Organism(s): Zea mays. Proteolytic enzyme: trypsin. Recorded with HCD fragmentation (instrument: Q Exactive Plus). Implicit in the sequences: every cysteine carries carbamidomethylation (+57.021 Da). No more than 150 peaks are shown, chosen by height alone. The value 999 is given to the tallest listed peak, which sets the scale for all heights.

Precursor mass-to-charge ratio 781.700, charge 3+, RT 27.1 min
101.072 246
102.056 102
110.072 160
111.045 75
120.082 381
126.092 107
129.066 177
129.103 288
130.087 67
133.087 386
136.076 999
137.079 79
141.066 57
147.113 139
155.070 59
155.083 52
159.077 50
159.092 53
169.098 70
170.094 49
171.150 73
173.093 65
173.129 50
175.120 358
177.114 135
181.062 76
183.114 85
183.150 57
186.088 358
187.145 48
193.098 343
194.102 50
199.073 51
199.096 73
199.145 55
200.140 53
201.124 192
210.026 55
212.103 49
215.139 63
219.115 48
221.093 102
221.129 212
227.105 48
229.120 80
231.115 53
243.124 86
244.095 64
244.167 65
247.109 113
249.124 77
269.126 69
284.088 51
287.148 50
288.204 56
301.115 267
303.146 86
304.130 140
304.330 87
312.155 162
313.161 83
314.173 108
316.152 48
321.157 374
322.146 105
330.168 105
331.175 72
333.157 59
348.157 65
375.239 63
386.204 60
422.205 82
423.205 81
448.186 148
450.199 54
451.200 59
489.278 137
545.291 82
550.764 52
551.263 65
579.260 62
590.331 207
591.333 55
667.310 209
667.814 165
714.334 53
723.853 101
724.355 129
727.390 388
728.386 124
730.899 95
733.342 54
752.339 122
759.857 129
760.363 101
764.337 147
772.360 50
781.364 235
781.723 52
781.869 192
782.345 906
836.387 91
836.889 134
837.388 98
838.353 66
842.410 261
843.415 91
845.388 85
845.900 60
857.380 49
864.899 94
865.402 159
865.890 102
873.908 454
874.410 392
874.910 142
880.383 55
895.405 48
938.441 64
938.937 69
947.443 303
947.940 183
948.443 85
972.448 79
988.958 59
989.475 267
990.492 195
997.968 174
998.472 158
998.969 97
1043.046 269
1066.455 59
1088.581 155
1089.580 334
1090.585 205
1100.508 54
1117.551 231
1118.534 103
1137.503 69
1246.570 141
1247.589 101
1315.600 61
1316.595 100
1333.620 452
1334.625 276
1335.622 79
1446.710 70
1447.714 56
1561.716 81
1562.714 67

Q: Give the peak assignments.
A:
| m/z | ion |
|---|---|
| 136.08 | imm Y |
| 873.91 | y15^2+ |
| 1333.62 | y11 |
| 874.41 | y15^2+ isotope |
| 727.39 | y6 |
| 120.08 | imm F |
| 175.12 | y1 |
| 186.09 | b3 |
| 193.10 | internal-GY-CO |
| 947.44 | y16^2+ |
| 1334.63 | y11 isotope |
| 989.48 | y8 |
| 301.12 | internal-GQD |
| 842.41 | y7 |
| 101.07 | a2 |
| 1117.55 | y9 |
| 221.13 | internal-TF-CO |
| 667.31 | y11^2+ |
| 590.33 | y5 |
| 990.49 | y8 isotope |
| 201.12 | internal-IS |
| 947.94 | y16^2+ isotope |
| 129.07 | b2 |
| 997.97 | y17^2+ |
| 667.81 | y11^2+ isotope |
| 312.16 | internal-ISE-H2O |
| 110.07 | imm H |
| 865.40 | y15-NH3^2+ |
| 998.47 | y17^2+ isotope |
| 448.19 | internal-FGQD |
| 764.34 | b8-H2O |
| 874.91 | y15^2+ 2nd isotope |
| 1246.57 | y10 |
| 304.13 | internal-GYT-H2O |
| 489.28 | y4 |
| 836.89 | y14-NH3^2+ |
| 724.36 | y12^2+ isotope |
| 728.39 | y6 isotope |
| 330.17 | internal-ISE |
| 322.15 | internal-GYT |
| 865.89 | y15-NH3^2+ isotope |
| 221.09 | internal-GY |
| 102.06 | imm E |
| 1247.59 | y10 isotope |
| 723.85 | y12^2+ |
| 1316.60 | y11-NH3 |
| 837.39 | y14-NH3^2+ isotope |
| 998.97 | y17^2+ 2nd isotope |
| 864.90 | y15-H2O^2+ |
| 836.39 | y14-H2O^2+ |
| 843.42 | y7 isotope |
| 845.39 | y14^2+ |
| 183.11 | internal-IS-H2O |
| 948.44 | y16^2+ 2nd isotope |
| 422.21 | a5 |
| 1561.72 | y13 |
| 229.12 | internal-DI |
| 972.45 | y8-NH3 |
| 137.08 | imm Y isotope |
| 1335.62 | y11 2nd isotope |
| 249.12 | internal-TF |
| 1446.71 | y12 |
| 938.94 | y16-H2O^2+ isotope |
| 1562.71 | y13 isotope |
| 551.26 | y9-NH3^2+ isotope |
| 938.44 | y16-H2O^2+ |
| 244.10 | internal-QD |
| 375.24 | y3 |
| 579.26 | b6-H2O |
| 1315.60 | y11-H2O |
| 845.90 | y14^2+ isotope |
| 333.16 | internal-FGQ |
| 988.96 | y17-H2O^2+ |
| 288.20 | y2 |
| 1447.71 | y12 isotope |
| 591.33 | y5 isotope |
| 450.20 | b5 |
| 1100.51 | y9-NH3 |
| 231.12 | internal-TF-H2O |
| 550.76 | y9-NH3^2+ |
| 173.13 | internal-IS-CO |
| 772.36 | y13-H2O^2+ |
| 194.10 | internal-GY-CO isotope |
| 287.15 | y5-NH3^2+ |
| 316.15 | internal-DIS |

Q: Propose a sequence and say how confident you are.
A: GAGYTFGQDISEQFN(deam)HTNSLR
Match confidence: confident